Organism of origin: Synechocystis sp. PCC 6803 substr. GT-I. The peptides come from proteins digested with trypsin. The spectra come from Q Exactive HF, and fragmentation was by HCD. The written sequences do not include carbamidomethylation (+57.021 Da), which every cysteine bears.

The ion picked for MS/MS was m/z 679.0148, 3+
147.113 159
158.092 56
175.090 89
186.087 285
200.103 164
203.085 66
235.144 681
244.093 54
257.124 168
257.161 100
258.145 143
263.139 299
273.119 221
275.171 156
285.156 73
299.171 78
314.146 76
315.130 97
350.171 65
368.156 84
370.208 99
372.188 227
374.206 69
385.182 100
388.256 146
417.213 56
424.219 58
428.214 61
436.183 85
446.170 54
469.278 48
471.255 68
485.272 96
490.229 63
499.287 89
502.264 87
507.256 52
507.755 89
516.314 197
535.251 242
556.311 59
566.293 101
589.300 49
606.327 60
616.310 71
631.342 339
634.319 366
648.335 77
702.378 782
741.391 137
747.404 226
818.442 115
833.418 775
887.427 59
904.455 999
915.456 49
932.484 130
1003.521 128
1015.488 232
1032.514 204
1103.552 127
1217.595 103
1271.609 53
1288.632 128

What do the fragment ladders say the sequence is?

The uncharged mass of the precursor at m/z 679.0148 (3+) is 2034.023 Da.

We read the y series from the C-terminus, starting from water plus a proton (19.018):
y1 147.113: +128.095 = K
y2 275.171: +128.058 = Q
y3 388.256: +113.085 = L/I
y4 516.314: +128.058 = Q
y5 631.342: +115.028 = D
y6 702.378: +71.036 = A
y7 833.418: +131.040 = M
y8 904.455: +71.037 = A
y9 1032.514: +128.059 = Q
y10 1103.552: +71.038 = A
y11 1217.595: +114.043 = N
y12 1288.632: +71.037 = A
What remains between the final y ion and the whole peptide (MH+)? 746.40 = a gap, not read here

Here is the b series, read from the N-terminus and starting from a proton (1.007):
b2 263.139: +262.132 = a gap that fits V + Y (order open)
b3 350.171: +87.032 = S
b5 535.251: +185.080 = a gap that fits A + N, or G + Q (order open)
b6 634.319: +99.068 = V
b7 747.404: +113.085 = L/I
b8 818.442: +71.038 = A
b9 932.484: +114.042 = N
b10 1003.521: +71.037 = A

Putting the steps together: {262.132}S{185.080}VLANAQAMADQLQK. This is not a full sequence. Any L could be I.

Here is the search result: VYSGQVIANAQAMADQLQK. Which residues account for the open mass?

The gap of 262.132 is VY, calculated 262.132.
The gap of 185.080 is GQ, calculated 185.080.
Total: 2034.020 Da calculated, 2034.023 Da from the precursor.

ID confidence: 0.99
Peak assignments: y1 at 147.113; int. GQ-CO at 158.092; int. AM-CO at 175.090; int. GQ at 186.087; int. AQ at 200.103; int. AM at 203.085; a2 at 235.144; int. DQ at 244.093; int. ANA at 257.124; y2-H2O at 257.161; y2-NH3 at 258.145; b2 at 263.139; int. SGQ at 273.119; y2 at 275.171; int. GQV at 285.156; int. IAN at 299.171; int. NAQ at 314.146; int. ADQ at 315.130; b3 at 350.171; int. QLQ at 370.208; int. SGQV at 372.188; int. ANAQ at 385.182; y3 at 388.256; y7(2+) at 417.213; int. ADQL at 428.214; int. YSGQ at 436.183; int. MADQ at 446.170; y4-NH3 at 499.287; a5 at 507.256; y9-H2O(2+) at 507.755; y4 at 516.314; b5 at 535.251; a6 at 606.327; b6-H2O at 616.310; y5 at 631.342; b6 at 634.319; y6 at 702.378; b7 at 747.404; b8 at 818.442; y7 at 833.418; y8-NH3 at 887.427; y8 at 904.455; b9-NH3 at 915.456; b9 at 932.484; b10 at 1003.521; y9-NH3 at 1015.488; y9 at 1032.514; y10 at 1103.552; y11 at 1217.595; y12-NH3 at 1271.609; y12 at 1288.632